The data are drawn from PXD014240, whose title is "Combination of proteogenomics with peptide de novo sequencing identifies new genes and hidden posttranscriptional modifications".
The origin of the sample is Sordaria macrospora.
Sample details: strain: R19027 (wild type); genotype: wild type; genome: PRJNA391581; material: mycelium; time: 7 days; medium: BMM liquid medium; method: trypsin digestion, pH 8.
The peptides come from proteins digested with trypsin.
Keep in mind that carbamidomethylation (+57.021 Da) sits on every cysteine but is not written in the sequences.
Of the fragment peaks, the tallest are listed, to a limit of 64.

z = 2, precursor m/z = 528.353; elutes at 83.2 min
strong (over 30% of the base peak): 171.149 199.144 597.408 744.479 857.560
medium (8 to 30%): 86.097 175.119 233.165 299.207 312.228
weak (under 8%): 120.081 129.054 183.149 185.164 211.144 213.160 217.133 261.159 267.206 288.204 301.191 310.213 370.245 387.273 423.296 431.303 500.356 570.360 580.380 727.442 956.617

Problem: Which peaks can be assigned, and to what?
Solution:
- 86.097: L/I immonium
- 120.081: F immonium
- 171.149: a2
- 175.119: y1
- 183.149: int PL-CO
- 185.164: int VL-CO
- 199.144: b2
- 211.144: int PL
- 213.160: int VL
- 233.165: int LF-CO
- 261.159: int LF
- 288.204: y2
- 299.207: y5²⁺
- 310.213: int PLV
- 312.228: b3
- 370.245: y3-NH3
- 387.273: y3
- 423.296: int PLVI
- 500.356: y4
- 580.380: y5-NH3
- 597.408: y5
- 744.479: y6
- 857.560: y7

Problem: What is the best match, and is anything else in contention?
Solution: VVLFPLVIR
Confidence: 0.99
Also possible: none